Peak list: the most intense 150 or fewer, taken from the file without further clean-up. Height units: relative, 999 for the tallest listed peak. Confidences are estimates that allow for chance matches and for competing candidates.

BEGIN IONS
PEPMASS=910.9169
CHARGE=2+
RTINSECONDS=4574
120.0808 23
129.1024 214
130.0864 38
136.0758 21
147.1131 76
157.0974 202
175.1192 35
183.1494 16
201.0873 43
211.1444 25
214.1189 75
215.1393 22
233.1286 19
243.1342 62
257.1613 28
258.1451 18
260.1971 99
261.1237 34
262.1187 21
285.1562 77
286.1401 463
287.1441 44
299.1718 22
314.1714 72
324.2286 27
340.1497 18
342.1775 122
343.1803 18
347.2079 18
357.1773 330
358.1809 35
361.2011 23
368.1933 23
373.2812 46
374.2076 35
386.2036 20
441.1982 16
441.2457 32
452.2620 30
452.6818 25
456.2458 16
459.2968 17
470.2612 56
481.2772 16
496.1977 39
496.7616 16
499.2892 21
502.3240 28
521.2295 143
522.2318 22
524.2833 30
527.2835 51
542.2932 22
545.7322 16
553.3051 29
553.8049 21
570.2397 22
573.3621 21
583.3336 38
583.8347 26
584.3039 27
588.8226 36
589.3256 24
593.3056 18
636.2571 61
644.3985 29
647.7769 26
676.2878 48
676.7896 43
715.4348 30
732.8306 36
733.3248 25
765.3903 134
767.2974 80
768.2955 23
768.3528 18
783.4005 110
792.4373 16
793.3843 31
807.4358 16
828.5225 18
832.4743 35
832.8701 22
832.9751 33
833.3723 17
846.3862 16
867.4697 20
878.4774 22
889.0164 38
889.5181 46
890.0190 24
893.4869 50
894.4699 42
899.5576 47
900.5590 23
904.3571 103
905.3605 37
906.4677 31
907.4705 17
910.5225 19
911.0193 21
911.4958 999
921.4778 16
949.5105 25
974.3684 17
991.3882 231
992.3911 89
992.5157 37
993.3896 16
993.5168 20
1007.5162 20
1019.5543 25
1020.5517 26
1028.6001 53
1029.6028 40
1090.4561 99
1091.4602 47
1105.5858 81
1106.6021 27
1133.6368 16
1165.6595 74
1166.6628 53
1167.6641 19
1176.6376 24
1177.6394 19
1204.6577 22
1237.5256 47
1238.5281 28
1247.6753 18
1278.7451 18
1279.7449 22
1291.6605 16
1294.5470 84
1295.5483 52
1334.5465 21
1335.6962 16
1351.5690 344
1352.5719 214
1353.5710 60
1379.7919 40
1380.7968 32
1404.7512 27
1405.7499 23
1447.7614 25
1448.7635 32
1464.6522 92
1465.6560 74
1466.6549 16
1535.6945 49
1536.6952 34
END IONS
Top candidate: (+43.01)-IEALGGFVSHMDC(+57.02)WR
Estimated confidence: 99%
Monoisotopic mass: 1819.8134 Da
Precursor error: +3.2 ppm
Share of listed intensity explained: 49%
From protein: Protein phosphatase 1F (PPM1F, P49593)
Organism: Homo sapiens
Stretches of unproven order: none
Peak labels: y1 at 175.1192, y2 at 361.2011, y3 at 521.2295, y4 at 636.2571, y5 at 767.2974, y6 at 904.3571, y7 at 991.3882, y7²⁺ at 496.1977, y8 at 1090.4561, y8²⁺ at 545.7322, y9 at 1237.5256, y10 at 1294.5470, y10²⁺ at 647.7769, y11 at 1351.5690, y11²⁺ at 676.2878, y12 at 1464.6522, y12²⁺ at 732.8306, y13 at 1535.6945, y13²⁺ at 768.3528, y14²⁺ at 832.8701, b1 at 157.0974, b2 at 286.1401, b3 at 357.1773, b4 at 470.2612, b5 at 527.2835, b6 at 584.3039, y7-NH3 at 974.3684, y11-NH3 at 1334.5465, a1 at 129.1024, a2 at 258.1451, a5 at 499.2892, int. EA at 201.0873, int. GGF at 262.1187, int. ALGG at 299.1718, int. EAL at 314.1714, imm F at 120.0808, b2 M+1 at 287.1441, b3 M+1 at 358.1809, y3 M+1 at 522.2318, y11²⁺ M+1 at 676.7896, y5 M+1 at 768.2955, y14²⁺ M+1 at 833.3723, y6 M+1 at 905.3605, y7 M+1 at 992.3911, y7 M+2 at 993.3896, y8 M+1 at 1091.4602, y9 M+1 at 1238.5281, y10 M+1 at 1295.5483, y11 M+1 at 1352.5719, y11 M+2 at 1353.5710, y12 M+1 at 1465.6560, y12 M+2 at 1466.6549, y13 M+1 at 1536.6952
Probable co-eluting peptide: YPLIMVPDEVEYLLK/2 at m/z 911.49, with y1 at 147.1131, y2 at 260.1971, b2 at 261.1237, y3 at 373.2812, b3 at 374.2076, y9 at 1105.5858, y11 at 1335.6962, y12 at 1448.7635

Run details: The sample was obtained from Homo sapiens. The sample: clinical group: histologically normal; time: adult; material: monocytes; extract: basic reversed-phase peptide fractionation; method: basic reversed-phase fractionation, LTQ Orbitrap Elite; fraction: 02. The digestion used trypsin. Fragmentation by HCD.